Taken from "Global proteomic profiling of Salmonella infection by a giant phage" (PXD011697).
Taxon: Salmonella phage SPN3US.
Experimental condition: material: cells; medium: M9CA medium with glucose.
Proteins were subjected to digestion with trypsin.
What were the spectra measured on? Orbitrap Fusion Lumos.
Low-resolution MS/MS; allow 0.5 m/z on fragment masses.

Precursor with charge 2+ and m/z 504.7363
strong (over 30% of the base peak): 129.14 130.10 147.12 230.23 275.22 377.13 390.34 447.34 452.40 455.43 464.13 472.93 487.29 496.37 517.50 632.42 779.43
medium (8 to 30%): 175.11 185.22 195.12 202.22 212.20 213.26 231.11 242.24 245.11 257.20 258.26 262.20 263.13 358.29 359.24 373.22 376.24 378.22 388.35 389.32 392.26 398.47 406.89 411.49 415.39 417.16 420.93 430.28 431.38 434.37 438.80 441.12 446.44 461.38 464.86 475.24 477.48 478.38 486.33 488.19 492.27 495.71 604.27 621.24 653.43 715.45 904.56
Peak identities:
129.14 y1-H2O
147.12 y1
202.22 a2
212.20 b2-H2O
230.23 b2
257.20 y2-H2O
275.22 y2
377.13 b3
378.22 b3 isotope
388.35 y3
390.34 y6^2
447.34 y7^2
475.24 b4-NH3
492.27 b4
495.71 precursor-H2O^2
517.50 y4
604.27 b5-NH3
621.24 b5
632.42 y5
779.43 y6
ID: DNM(ox)DELKK
Confidence: 99%
Calculated monoisotopic mass: 1007.4594 Da; Explained intensity: 41%; Bond coverage: 7 of 7; Stretches of unproven order: none